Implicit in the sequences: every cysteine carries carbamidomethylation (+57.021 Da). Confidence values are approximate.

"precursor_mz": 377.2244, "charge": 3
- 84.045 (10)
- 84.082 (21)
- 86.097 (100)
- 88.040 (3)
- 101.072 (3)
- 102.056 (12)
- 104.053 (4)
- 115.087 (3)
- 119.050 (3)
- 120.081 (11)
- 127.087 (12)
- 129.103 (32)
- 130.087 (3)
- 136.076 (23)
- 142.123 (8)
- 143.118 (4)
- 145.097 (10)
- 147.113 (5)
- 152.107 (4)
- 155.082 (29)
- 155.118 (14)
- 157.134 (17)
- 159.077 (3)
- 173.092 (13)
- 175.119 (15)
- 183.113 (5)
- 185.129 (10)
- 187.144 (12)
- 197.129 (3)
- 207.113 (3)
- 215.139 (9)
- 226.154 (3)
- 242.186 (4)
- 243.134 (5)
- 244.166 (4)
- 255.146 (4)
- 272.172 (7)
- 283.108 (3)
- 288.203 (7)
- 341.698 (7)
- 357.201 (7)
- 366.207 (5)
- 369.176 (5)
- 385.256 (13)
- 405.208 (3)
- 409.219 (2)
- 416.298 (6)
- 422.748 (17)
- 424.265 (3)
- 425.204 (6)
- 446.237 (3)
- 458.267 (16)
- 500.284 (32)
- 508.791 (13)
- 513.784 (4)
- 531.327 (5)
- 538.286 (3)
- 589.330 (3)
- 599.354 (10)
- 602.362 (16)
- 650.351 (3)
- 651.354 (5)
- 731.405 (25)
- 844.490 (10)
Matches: {"LTALEADKIR": 0.99}
Error: +1.0 ppm
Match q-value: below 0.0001
Neutral mass: 1128.651 Da
Residues whose order the peaks leave open: none
Fragment ions: immonium L/I = 86.097, int. TA-H2O = 155.082, y6 = 731.405, immonium K-NH3 = 84.082, y7++ = 422.748, int. AL-CO = 157.134, y5 = 602.362, y8++ = 458.267, y1 = 175.119, int. TA = 173.092, y9++ = 508.791, a2 = 187.144, immonium E = 102.056, int. TA-CO = 145.097, y7 = 844.490, immonium E-H2O = 84.045, int. AL = 185.129, b2 = 215.139, y6-H2O++ = 357.201, y2 = 288.203, y3 = 416.298, y4 = 531.327, y6++ = 366.207, int. LE = 243.134, int. KI = 242.186, b2-H2O = 197.129, immonium D = 88.040

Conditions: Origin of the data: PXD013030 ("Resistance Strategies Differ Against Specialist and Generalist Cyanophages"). Sample conditions: organism: Synechococcus; treatment: cyanophage infection. Peptides were produced with trypsin as the protease. Acquisition: HCD on Q Exactive.